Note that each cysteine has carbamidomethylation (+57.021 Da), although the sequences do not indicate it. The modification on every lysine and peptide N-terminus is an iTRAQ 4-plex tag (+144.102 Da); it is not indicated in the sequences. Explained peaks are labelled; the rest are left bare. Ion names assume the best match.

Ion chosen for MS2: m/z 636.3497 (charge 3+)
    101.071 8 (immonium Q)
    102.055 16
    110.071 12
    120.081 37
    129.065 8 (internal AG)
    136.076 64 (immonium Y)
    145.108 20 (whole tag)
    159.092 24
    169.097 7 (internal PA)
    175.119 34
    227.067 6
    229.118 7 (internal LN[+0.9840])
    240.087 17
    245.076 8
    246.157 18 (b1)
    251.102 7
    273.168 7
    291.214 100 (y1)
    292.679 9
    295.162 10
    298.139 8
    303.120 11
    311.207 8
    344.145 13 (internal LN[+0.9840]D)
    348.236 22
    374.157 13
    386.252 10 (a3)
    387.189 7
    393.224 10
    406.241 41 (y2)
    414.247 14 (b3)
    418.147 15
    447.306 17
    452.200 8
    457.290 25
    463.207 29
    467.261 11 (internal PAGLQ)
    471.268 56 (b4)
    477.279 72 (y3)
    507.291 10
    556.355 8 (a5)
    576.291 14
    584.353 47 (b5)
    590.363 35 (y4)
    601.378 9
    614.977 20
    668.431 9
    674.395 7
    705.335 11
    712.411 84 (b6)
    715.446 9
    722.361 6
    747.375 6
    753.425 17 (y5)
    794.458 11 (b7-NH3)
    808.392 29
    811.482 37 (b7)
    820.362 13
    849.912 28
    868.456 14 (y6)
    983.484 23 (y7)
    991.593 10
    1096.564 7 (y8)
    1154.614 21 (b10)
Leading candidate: TPAGLQVLN[+0.9840]DYLADK 99%
Elemental formula: C80[13C]6H139N19[15N]2O27; Theoretical neutral mass: 1906.0291 Da; Precursor mass error: -1.0 ppm; Intensity explained: 58%; Cleavages seen: 13 of 14; Order taken from the database: P2-A3

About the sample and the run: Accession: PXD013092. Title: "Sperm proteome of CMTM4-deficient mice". The sample derives from Mus musculus. Sample conditions: material: sperm; itraq mix: Cmtm4 knockout and wild type. Protease: trypsin. Note that the instrument was Q Exactive.